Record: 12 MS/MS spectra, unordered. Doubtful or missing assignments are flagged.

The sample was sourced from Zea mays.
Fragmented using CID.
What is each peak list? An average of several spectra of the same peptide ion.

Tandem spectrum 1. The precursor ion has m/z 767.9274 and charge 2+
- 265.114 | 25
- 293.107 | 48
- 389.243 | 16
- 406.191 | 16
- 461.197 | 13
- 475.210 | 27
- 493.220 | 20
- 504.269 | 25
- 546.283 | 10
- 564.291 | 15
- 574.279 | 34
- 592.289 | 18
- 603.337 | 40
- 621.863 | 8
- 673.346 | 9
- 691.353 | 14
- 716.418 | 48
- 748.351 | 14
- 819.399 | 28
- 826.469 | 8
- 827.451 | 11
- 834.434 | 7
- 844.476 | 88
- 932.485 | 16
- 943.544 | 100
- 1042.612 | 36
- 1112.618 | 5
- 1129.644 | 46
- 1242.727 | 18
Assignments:
* 389.243 = y3
* 504.269 = y4
* 603.337 = y5
* 716.418 = y6
* 844.476 = y7
* 943.544 = y8
* 1042.612 = y9
* 1129.644 = y10
* 1242.727 = y11
* 621.863 = y11++
* 293.107 = b2
* 406.191 = b3
* 493.220 = b4
* 592.289 = b5
* 691.353 = b6
* 819.399 = b7
* 932.485 = b8
* 826.469 = y7-H2O
* 827.451 = y7-NH3
* 1112.618 = y10-NH3
* 475.210 = b4-H2O
* 574.279 = b5-H2O
* 673.346 = b6-H2O
* 265.114 = a2
* 564.291 = a5
Plausible peptides:
1. YELSVVQLVDTIR - 0.99
Bonds covered: 9 of 12

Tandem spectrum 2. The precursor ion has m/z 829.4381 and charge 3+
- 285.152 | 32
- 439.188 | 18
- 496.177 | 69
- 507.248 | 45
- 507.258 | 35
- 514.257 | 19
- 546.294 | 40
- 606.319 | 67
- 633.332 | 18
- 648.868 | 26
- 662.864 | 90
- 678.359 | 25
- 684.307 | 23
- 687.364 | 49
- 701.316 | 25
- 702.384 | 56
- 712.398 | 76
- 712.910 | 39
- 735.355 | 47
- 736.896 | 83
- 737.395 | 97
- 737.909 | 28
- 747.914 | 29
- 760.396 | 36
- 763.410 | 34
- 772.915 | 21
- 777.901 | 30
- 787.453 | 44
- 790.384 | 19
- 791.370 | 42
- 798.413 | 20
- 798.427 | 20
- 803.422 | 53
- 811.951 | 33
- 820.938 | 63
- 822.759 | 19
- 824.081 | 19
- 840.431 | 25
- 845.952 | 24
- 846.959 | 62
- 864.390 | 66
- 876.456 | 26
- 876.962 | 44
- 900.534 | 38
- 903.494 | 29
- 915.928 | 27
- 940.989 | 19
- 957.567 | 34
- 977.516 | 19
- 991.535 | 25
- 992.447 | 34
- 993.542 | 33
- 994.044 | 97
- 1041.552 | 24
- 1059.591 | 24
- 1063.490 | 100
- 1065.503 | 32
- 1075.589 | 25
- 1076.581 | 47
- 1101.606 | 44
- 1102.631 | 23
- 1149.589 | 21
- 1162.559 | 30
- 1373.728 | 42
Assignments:
* 507.248 = y5
* 606.319 = y6
* 735.355 = y7
* 864.390 = y8
* 992.447 = y9
* 1063.490 = y10
* 1162.559 = y11
* 977.516 = y18++
* 1076.581 = y20++
* 514.257 = b9++
* 662.864 = b12++
* 712.398 = b13++
* 747.914 = b14++
* 811.951 = b15++
* 876.456 = b16++
* 940.989 = b17++
* 777.901 = y15-H2O++
* 803.422 = b15-NH3++
* 712.910 = b13++ M+1
* 876.962 = b16++ M+1
Plausible peptides:
1. YGNPTRPQLIALVAQEEVTSSGR - 0.90
Bonds covered: 10 of 22

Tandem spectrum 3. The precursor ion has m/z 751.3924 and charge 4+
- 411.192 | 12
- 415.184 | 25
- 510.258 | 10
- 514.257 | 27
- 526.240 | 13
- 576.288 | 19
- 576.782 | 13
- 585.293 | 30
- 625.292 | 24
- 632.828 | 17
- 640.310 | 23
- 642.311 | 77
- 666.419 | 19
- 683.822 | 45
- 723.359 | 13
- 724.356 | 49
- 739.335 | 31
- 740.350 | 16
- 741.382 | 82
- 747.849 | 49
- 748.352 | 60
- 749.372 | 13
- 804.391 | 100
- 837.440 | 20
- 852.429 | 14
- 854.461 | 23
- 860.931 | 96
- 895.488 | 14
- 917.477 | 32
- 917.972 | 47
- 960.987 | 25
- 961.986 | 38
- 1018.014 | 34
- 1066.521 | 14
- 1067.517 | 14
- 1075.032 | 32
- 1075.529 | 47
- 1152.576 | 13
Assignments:
* 666.419 = y6
* 895.488 = y9
* 640.310 = y12++
* 683.822 = y13++
* 747.849 = y14++
* 804.391 = y15++
* 860.931 = y16++
* 917.477 = y17++
* 960.987 = y18++
* 1018.014 = y19++
* 1075.032 = y20++
* 415.184 = b4
* 514.257 = b5
* 642.311 = b6
* 741.382 = b7
* 854.461 = b8
* 739.335 = y14-NH3++
* 852.429 = y16-NH3++
* 1066.521 = y20-NH3++
* 625.292 = b6-NH3
* 723.359 = b7-H2O
* 724.356 = b7-NH3
* 837.440 = b8-NH3
* 748.352 = y14++ M+1
* 917.972 = y17++ M+1
* 1075.529 = y20++ M+1
Plausible peptides:
1. VNSNVQVINNSLLLQSSC[+57.0215]HGGDLGVHLK - 0.99
Bonds covered: 15 of 27

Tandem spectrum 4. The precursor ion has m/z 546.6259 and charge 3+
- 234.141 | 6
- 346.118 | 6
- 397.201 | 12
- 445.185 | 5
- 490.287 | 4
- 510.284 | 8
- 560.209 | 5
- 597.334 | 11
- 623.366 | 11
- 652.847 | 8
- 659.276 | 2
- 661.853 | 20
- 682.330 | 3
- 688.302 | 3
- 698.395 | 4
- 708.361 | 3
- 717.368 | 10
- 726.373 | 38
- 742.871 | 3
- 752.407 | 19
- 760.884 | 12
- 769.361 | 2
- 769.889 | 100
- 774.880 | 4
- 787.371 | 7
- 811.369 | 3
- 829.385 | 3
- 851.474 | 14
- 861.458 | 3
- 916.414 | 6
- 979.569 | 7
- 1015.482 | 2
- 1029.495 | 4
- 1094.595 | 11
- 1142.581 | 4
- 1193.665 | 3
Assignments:
* 234.141 = y2
* 397.201 = y3
* 510.284 = y4
* 623.366 = y5
* 752.407 = y6
* 851.474 = y7
* 979.569 = y8
* 490.287 = y8++
* 1094.595 = y9
* 1193.665 = y10
* 597.334 = y10++
* 661.853 = y11++
* 726.373 = y12++
* 769.889 = y13++
* 445.185 = b4
* 659.276 = b6
* 787.371 = b7
* 1015.482 = b9
* 652.847 = y11-H2O++
* 717.368 = y12-H2O++
* 760.884 = y13-H2O++
* 769.361 = b7-H2O
* 346.118 = int. SEE
Plausible peptides:
1. VSEEVDKVELLYSK - 0.99
Bonds covered: 12 of 13
Protein: ATP synthase subunit gamma, chloroplastic (P0C1M0)
Protein's organism: Zea mays

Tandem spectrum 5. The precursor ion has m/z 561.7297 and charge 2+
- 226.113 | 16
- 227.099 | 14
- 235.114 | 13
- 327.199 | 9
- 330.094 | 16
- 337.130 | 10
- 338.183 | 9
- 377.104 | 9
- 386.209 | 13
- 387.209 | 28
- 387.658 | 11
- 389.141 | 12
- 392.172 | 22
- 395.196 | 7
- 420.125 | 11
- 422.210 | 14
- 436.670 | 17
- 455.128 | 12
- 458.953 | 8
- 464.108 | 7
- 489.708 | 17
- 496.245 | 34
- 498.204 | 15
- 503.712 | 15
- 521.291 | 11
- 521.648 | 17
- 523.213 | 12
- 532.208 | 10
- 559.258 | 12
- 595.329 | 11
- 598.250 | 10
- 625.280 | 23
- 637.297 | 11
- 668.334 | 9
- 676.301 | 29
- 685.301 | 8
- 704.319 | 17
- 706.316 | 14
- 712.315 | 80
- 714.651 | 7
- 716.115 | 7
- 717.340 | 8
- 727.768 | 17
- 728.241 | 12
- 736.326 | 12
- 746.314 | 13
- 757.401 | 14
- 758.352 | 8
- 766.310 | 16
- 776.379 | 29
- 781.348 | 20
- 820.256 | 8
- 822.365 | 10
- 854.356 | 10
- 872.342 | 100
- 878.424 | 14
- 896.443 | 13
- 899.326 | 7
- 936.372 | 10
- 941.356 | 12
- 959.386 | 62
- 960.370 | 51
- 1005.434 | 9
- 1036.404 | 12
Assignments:
* 338.183 = y2
* 395.196 = y3
* 496.245 = y4
* 625.280 = y5
* 712.315 = y6
* 872.342 = y7
* 436.670 = y7++
* 959.386 = y8
* 728.241 = b6
* 941.356 = y8-H2O
* 377.104 = int. C[+57.0215]SE
Plausible peptides:
1. YSC[+57.0215]SETGYR - 0.99
Bonds covered: 7 of 8

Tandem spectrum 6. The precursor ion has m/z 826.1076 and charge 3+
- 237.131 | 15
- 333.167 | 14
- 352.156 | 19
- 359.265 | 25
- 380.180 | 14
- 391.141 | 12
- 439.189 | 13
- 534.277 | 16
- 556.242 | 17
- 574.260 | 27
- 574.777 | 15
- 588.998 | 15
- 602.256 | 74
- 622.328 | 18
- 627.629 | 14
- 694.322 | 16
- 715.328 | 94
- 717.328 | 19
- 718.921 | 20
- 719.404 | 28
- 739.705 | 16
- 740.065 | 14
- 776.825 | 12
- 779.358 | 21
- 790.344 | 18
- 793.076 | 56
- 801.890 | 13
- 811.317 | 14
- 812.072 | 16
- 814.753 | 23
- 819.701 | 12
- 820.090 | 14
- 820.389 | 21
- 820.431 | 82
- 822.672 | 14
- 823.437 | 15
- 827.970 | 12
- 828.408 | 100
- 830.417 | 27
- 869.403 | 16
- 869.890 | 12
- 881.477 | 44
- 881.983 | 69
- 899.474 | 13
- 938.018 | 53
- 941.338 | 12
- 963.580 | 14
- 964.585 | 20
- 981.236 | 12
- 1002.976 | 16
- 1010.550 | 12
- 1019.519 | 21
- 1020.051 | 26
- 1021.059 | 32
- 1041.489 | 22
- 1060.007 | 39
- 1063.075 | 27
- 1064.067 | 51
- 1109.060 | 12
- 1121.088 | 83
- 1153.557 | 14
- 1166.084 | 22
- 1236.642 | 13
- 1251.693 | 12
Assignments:
* 359.265 = y3
* 963.580 = y9
* 1236.642 = y12
* 718.921 = y14++
* 881.477 = y17++
* 938.018 = y18++
* 1019.519 = y19++
* 1063.075 = y20++
* 793.076 = y22+++
* 237.131 = b2
* 352.156 = b3
* 439.189 = b4
* 602.256 = b5
* 715.328 = b6
* 828.408 = b7
* 1153.557 = b10
* 869.403 = b16++
* 1002.976 = b19++
* 1109.060 = b21++
* 1010.550 = y19-H2O++
* 574.260 = a5
* 820.090 = parent-H2O+++
* 820.431 = parent-NH3+++
* 869.890 = b16++ M+1
* 881.983 = y17++ M+1
Plausible peptides:
1. VHDSYILPDISASDHSPLGLVLK - 0.99
Bonds covered: 15 of 22

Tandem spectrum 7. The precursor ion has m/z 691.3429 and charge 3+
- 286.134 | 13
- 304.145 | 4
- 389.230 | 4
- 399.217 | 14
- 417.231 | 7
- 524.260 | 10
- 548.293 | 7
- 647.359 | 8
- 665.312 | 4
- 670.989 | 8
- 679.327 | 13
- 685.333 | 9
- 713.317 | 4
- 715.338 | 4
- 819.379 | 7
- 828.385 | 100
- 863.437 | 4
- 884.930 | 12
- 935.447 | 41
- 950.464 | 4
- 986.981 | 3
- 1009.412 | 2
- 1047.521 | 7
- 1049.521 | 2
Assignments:
* 548.293 = y5
* 647.359 = y6
* 863.437 = y8
* 950.464 = y9
* 1047.521 = y10
* 524.260 = y10++
* 715.338 = y14++
* 828.385 = y16++
* 884.930 = y17++
* 935.447 = y18++
* 304.145 = b3
* 417.231 = b4
* 713.317 = b14++
* 819.379 = y16-H2O++
* 286.134 = b3-H2O
* 399.217 = b4-H2O
* 389.230 = a4
* 685.333 = parent-H2O+++
Plausible peptides:
1. TTTIPESHGTPSSEVSVNTK - 0.90
Bonds covered: 9 of 19

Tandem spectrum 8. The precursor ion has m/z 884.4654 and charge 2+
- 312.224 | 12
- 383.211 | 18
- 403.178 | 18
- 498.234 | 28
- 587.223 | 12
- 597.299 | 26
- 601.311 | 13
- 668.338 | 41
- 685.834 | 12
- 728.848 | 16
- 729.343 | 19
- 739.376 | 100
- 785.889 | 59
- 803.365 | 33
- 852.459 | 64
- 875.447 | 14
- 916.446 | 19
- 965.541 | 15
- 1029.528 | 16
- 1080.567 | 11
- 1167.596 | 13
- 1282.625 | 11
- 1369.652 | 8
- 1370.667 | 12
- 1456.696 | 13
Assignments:
* 383.211 = y3
* 498.234 = y4
* 597.299 = y5
* 668.338 = y6
* 739.376 = y7
* 852.459 = y8
* 965.541 = y9
* 1080.567 = y10
* 1167.596 = y11
* 1282.625 = y12
* 1369.652 = y13
* 1456.696 = y14
* 728.848 = y14++
* 312.224 = b3
* 601.311 = b6
* 803.365 = b8
* 916.446 = b9
* 1029.528 = b10
* 875.447 = parent-H2O++
* 403.178 = int. LSSD
* 729.343 = y14++ M+1
* 1370.667 = y13 M+1
Plausible peptides:
1. VVLSSDSDLIAAVDHAR - 0.99
Bonds covered: 12 of 16

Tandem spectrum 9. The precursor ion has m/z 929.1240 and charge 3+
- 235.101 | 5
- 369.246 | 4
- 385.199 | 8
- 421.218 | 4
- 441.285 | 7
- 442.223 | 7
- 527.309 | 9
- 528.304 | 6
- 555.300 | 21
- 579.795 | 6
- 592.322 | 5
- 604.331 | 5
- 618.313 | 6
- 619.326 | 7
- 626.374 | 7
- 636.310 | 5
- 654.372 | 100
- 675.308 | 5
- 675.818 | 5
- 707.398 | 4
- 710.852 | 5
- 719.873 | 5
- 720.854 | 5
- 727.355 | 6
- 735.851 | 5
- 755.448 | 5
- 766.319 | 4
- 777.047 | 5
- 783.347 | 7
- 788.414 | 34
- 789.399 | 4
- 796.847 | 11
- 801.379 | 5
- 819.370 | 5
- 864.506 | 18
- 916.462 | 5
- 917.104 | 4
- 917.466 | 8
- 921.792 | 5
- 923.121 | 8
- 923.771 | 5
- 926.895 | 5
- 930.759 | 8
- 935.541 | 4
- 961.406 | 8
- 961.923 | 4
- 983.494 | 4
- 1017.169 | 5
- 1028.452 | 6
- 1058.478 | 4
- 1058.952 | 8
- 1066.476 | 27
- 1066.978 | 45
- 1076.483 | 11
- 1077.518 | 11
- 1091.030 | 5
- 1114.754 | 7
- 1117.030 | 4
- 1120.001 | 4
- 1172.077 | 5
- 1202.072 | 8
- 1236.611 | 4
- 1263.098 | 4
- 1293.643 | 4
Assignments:
* 618.313 = y6
* 788.414 = y8
* 916.462 = y9
* 1076.483 = y10
* 675.308 = y12++
* 796.847 = y14++
* 961.406 = y18++
* 1066.476 = y20++
* 385.199 = b3
* 442.223 = b4
* 555.300 = b5
* 654.372 = b6
* 864.506 = b8
* 935.541 = b9
* 1058.478 = y10-H2O
* 527.309 = a5
* 626.374 = a6
* 528.304 = a5 M+1
* 675.818 = y12++ M+1
* 961.923 = y18++ M+1
* 1066.978 = y20++ M+1
Plausible peptides:
1. VDK[+42.0106]GLVPLAGSNNESWC[+57.0215]QGLDGLASR - 0.55
2. [+42.0106]-VDKGLVPLAGSNNESWC[+57.0215]QGLDGLASR - 0.35
The peaks do not settle the modification site.

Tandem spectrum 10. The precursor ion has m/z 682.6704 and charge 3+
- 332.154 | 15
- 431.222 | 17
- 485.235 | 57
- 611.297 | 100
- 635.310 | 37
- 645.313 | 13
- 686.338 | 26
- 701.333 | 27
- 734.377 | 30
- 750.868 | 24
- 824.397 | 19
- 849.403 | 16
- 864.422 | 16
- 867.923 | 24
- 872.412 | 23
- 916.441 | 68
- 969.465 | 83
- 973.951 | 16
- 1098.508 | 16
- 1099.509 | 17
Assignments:
* 686.338 = y6
* 872.412 = y7
* 969.465 = y8
* 485.235 = y8++
* 1098.508 = y9
* 701.333 = y12++
* 750.868 = y13++
* 824.397 = y14++
* 867.923 = y15++
* 916.441 = y16++
* 611.297 = y16+++
* 973.951 = y17++
* 645.313 = b6
* 849.403 = b8
* 332.154 = int. PSF
* 431.222 = int. PSFV
* 635.310 = int. PSFVGF
* 1099.509 = y9 M+1
Plausible peptides:
1. VDPSFVGFVEPWTEHATK - 0.99
Bonds covered: 11 of 17

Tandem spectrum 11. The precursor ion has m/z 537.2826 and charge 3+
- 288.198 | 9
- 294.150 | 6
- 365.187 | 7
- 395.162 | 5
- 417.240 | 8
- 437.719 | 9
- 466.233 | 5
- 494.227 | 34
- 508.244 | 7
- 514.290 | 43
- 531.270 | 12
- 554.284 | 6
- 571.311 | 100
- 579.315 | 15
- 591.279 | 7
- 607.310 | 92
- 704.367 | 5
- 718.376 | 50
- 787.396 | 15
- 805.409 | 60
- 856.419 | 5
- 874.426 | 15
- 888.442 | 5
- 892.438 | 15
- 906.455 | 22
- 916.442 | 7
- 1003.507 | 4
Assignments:
* 288.198 = y2
* 417.240 = y3
* 514.290 = y4
* 571.311 = y5
* 718.376 = y6
* 906.455 = y8
* 1003.507 = y9
* 294.150 = b3
* 365.187 = b4
* 494.227 = b5
* 607.310 = b6
* 704.367 = b7
* 805.409 = b8
* 892.438 = b9
* 554.284 = y5-NH3
* 888.442 = y8-H2O
* 787.396 = b8-H2O
* 874.426 = b9-H2O
* 437.719 = b9-H2O++
* 466.233 = a5
* 579.315 = a6
* 531.270 = parent-H2O+++
* 395.162 = int. GHAE
Plausible peptides:
1. VGHAEIPTSFGPELR - 0.99
Bonds covered: 11 of 14

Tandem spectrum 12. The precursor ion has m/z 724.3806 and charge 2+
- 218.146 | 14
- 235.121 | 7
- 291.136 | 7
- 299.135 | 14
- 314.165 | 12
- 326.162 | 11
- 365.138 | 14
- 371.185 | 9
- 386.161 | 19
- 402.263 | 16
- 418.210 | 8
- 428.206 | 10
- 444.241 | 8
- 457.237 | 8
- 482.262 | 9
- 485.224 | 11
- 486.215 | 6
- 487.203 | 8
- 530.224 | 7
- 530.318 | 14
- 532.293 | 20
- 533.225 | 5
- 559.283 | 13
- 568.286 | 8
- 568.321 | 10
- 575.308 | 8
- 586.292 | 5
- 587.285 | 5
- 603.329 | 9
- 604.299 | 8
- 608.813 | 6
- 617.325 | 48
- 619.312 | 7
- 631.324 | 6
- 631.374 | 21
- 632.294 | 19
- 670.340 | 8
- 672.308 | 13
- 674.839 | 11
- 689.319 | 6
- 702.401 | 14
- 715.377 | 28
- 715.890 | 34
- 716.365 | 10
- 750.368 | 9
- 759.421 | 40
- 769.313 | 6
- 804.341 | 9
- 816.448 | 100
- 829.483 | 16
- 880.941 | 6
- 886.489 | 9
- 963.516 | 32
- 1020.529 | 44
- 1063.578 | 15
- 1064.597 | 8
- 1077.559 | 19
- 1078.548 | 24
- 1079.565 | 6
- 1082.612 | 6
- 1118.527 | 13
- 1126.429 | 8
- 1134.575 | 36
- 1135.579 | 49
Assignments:
* 218.146 = y2
* 402.263 = y4
* 530.318 = y5
* 631.374 = y6
* 702.401 = y7
* 759.421 = y8
* 816.448 = y9
* 963.516 = y10
* 482.262 = y10++
* 1020.529 = y11
* 1077.559 = y12
* 1134.575 = y13
* 617.325 = y14++
* 674.839 = y15++
* 314.165 = b3
* 371.185 = b4
* 428.206 = b5
* 485.224 = b6
* 632.294 = b7
* 689.319 = b8
* 559.283 = y13-NH3++
* 608.813 = y14-NH3++
* 457.237 = a6
* 604.299 = a7
* 715.377 = parent-H2O++
* 715.890 = parent-H2O++ M+1
* 1078.548 = y12 M+1
* 1079.565 = y12 M+2
* 1135.579 = y13 M+1
Plausible peptides:
1. VDVGGGFGGATQAIAK - 0.99
Bonds covered: 13 of 15